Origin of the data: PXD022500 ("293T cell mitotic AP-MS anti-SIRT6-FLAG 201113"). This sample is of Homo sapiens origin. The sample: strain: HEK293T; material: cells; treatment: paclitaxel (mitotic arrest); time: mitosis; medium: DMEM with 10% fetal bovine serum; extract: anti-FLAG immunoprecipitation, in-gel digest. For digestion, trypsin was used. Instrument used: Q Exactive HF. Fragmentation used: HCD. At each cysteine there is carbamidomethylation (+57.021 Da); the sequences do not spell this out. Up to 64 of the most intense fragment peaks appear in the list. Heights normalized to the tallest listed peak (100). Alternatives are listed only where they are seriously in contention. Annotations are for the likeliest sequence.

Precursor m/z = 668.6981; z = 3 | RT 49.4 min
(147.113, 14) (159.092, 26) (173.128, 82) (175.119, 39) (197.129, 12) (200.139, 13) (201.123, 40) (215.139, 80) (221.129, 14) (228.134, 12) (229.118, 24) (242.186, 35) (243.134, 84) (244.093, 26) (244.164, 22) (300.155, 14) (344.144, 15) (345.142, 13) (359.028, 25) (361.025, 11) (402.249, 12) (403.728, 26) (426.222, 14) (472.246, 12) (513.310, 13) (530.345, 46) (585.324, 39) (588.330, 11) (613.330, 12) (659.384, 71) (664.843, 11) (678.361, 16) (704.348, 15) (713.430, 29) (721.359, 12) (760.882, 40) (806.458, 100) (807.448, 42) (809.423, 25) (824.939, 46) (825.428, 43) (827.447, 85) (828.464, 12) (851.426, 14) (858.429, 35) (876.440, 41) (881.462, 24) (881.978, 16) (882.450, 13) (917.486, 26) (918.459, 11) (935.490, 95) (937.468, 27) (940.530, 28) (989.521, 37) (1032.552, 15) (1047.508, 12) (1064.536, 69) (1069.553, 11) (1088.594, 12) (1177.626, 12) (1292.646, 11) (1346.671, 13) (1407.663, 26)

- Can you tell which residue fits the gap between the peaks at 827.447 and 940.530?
  The separation is 113.083, consistent with leucine or isoleucine (L/I) at residue mass 113.084.

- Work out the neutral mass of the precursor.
  2003.072 Da, which is the difference m/z − 1.00728 multiplied by 3.

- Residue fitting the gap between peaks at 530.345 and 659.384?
  The gap equals 129.039 and corresponds to glutamate (E), which has a residue mass of 129.043.

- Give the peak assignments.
  y1: 147.113
y4: 530.345
y5: 659.384
y6: 806.458
y6++: 403.728
y7: 935.490
y8: 1064.536
y9: 1177.626
y10: 1292.646
y11: 1407.663
y11++: 704.348
y12++: 760.882
y13++: 824.939
y14++: 881.462
b2: 243.134
b7: 827.447
b8: 940.530
b14++: 851.426
y3-NH3++: 200.139
y4-NH3: 513.310
y7-H2O: 917.486
y7-NH3: 918.459
y8-NH3: 1047.508
y15-NH3++: 937.468
b11-NH3++: 664.843
a2: 215.139
internal LD-CO: 201.123
internal NI: 228.134
internal LD: 229.118
internal LK: 242.186
internal EN: 244.093
internal LDD: 344.144

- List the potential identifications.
  1. LELKLDDIEEFENIRK | 90%

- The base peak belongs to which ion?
  Peak m/z 806.458 -> y6: the last 6 residues (FENIRK), charge 1+.

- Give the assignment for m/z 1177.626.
  The peak at m/z 1177.626 belongs to y9, i.e. the last 9 residues (IEEFENIRK), charge 1+.

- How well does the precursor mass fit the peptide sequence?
  +7.5 ppm, based on a calculated m/z of 668.6931.

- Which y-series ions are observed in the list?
  y1, y4, y5, y6, y7, y8, y9, y10, y11, y12, y13 and y14.